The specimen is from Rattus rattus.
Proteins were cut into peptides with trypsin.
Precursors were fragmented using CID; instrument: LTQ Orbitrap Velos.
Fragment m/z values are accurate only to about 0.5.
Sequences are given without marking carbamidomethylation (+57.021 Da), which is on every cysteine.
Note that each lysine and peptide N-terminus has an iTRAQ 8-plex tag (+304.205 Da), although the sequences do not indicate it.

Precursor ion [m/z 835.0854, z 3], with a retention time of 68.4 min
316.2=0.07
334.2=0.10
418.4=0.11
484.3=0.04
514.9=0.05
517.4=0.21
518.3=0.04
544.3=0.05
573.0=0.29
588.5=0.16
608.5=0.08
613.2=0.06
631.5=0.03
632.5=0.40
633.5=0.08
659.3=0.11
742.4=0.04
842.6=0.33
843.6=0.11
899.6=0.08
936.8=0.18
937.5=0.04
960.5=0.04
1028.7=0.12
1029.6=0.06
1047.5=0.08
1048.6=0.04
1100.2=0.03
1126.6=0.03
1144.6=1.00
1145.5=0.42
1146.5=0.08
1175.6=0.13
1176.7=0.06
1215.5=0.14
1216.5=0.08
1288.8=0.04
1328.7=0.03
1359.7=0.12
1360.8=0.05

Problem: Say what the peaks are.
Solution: y4 = 484.3 | y6 = 742.4 | y7 = 960.5 | y8 = 1047.5 | y9 = 1144.6 | y9++ = 573.0 | y10 = 1215.5 | y10++ = 608.5 | y11 = 1328.7 | y16++ = 936.8 | b1 = 418.4 | b2 = 517.4 | b3 = 632.5 | b5 = 842.6 | b6 = 899.6 | b7 = 1028.7 | b8 = 1175.6 | b8++ = 588.5 | b9 = 1288.8 | b10 = 1359.7 | y9-H2O = 1126.6 | b2 13C = 518.3 | b3 13C = 633.5 | b5 13C = 843.6 | b7 13C = 1029.6 | y8 13C = 1048.6 | y9 13C = 1145.5 | b8 13C = 1176.7 | y10 13C = 1216.5 | b10 13C = 1360.8

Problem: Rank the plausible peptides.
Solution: {"LVDPLGEM[Oxidation]LAPSW[Dioxidation]EEHATR": "90%"}

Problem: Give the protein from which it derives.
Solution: Phosphoacetylglucosamine mutase (Pgm3, A6I1U8, Rattus norvegicus), residues 75 to 93.

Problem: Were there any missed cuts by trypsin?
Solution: Missed cleavages: none.

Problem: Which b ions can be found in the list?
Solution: b1, b2, b3, b5, b6, b7, b8, b9 and b10.

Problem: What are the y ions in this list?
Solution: y4, y6, y7, y8, y9, y10, y11 and y16.